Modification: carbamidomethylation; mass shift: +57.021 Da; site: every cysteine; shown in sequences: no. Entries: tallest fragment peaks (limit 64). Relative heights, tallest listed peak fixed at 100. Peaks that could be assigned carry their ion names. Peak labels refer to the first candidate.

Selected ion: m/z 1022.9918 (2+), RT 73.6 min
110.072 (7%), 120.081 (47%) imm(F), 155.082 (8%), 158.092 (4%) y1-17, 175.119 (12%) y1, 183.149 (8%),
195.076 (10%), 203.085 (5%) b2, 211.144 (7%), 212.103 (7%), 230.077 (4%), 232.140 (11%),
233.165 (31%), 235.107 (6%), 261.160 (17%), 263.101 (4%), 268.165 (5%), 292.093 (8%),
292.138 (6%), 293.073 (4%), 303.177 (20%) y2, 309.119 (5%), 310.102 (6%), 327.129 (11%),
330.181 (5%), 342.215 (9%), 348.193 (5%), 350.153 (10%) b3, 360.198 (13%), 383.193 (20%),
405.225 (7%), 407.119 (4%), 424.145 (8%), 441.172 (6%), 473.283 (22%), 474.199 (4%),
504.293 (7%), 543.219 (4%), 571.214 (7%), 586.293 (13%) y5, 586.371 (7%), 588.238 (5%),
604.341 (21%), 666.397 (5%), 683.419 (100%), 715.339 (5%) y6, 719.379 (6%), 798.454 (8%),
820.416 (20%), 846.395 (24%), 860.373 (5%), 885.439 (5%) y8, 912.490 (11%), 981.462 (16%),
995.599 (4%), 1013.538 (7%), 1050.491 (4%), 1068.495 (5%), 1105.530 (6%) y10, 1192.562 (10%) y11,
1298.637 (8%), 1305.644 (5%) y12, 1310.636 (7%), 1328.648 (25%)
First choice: MAFVQYLSGYAVEPADQR, high, 99%
Molecular formula: C92H137N23O28S; Theoretical neutral mass: 2043.9724 Da; Error: -1.6 ppm; Share of listed intensity explained: 20%; Bonds covered: 10 of 17; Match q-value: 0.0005; Order not fixed by the main ion series: M1-A2, V4-Y6, G9-Y10, A11-V12, P14-D16

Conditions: Cleavage enzyme: trypsin. Recorded with HCD fragmentation (instrument: Q Exactive HF).